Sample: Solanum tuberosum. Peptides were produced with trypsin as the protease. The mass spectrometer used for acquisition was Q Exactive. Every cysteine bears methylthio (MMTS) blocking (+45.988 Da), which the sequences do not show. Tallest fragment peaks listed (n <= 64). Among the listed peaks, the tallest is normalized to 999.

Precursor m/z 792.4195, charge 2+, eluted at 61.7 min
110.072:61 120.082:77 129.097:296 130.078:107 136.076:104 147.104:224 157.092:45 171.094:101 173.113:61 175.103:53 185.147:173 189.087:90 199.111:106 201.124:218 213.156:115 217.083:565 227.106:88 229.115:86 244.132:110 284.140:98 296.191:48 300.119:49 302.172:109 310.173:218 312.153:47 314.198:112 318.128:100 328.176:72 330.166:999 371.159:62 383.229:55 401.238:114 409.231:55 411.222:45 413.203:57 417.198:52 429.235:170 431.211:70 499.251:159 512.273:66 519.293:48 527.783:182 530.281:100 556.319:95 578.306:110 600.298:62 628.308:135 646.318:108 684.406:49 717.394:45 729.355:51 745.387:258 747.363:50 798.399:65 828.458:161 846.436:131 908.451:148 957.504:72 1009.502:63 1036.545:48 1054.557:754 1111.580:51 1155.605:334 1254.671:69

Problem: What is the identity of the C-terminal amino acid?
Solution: The residue is lysine (K).

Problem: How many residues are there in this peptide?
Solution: Its length is 14 residues.

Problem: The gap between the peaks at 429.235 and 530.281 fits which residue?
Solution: The spacing comes out at 101.046. That corresponds to threonine (T), residue mass 101.048.

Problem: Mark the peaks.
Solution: 310.173 = y2, 556.319 = y4, 684.406 = y5, 828.458 = y7, 957.504 = y8, 1054.557 = y9, 527.783 = y9++, 1155.605 = y10, 578.306 = y10++, 1254.671 = y11, 217.083 = b2, 330.166 = b3, 429.235 = b4, 530.281 = b5, 1036.545 = y9-H2O, 312.153 = b3-H2O, 411.222 = b4-H2O, 512.273 = b5-H2O, 189.087 = a2, 302.172 = a3, 401.238 = a4, 201.124 = int(VT), 371.159 = int(PEGS), 499.251 = int(PEGSK), 646.318 = int(PEGSKF), 120.082 = imm F, 136.076 = imm Y

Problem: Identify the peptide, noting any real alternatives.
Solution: TDLVTPEGSKFVYK
Confidence in the match: confident

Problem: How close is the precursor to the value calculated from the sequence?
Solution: Calculation gives m/z 792.4194, hence an error of +0.1 ppm.

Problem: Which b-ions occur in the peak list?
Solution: b2, b3, b4 and b5.